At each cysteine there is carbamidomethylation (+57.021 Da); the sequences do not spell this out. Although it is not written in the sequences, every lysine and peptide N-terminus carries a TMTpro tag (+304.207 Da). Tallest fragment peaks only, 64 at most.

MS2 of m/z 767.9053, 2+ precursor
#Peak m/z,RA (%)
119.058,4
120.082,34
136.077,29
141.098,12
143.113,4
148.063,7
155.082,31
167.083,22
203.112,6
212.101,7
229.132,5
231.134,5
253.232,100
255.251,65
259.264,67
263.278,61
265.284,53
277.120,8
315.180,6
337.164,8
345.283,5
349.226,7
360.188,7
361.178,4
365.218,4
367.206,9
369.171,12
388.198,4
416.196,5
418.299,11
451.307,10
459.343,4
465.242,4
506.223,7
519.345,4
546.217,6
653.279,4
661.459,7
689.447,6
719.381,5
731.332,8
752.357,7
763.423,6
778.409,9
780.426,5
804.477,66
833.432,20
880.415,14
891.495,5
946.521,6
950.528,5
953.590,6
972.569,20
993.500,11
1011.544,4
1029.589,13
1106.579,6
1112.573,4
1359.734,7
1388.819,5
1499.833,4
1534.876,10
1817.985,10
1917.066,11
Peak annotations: y1 at 148.06 | y4 at 506.22 | y7 at 731.33 | b1 at 418.30 | b2 at 519.35 | b4 at 689.45 | b5 at 804.48 | b7 at 972.57 | b8 at 1029.59 | y2-H2O at 277.12 | y5-NH3 at 546.22 | a4 at 661.46 | F immonium at 120.08
Rank 1: ITGLDPAGPNFE
Assignment confidence: near certain, 99%
Formula: C63[13C]7H108N14[15N]2O22; Precursor mass error: -2.6 ppm; Explained intensity: 21%; Backbone bonds with an ion: 7 of 11; Precursor neutral mass: 1533.796 Da

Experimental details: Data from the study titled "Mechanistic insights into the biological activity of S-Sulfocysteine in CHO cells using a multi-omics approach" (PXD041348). In terms of species, the sample is from Cricetulus griseus. The sample: run type: fraction series; strain: CHO-K1 GS; material: cells; extract: tryptic peptides, high pH reversed-phase fraction; fraction: fraction 2. Digestion protease: trypsin. The experiment used timsTOF Pro as its mass spectrometer.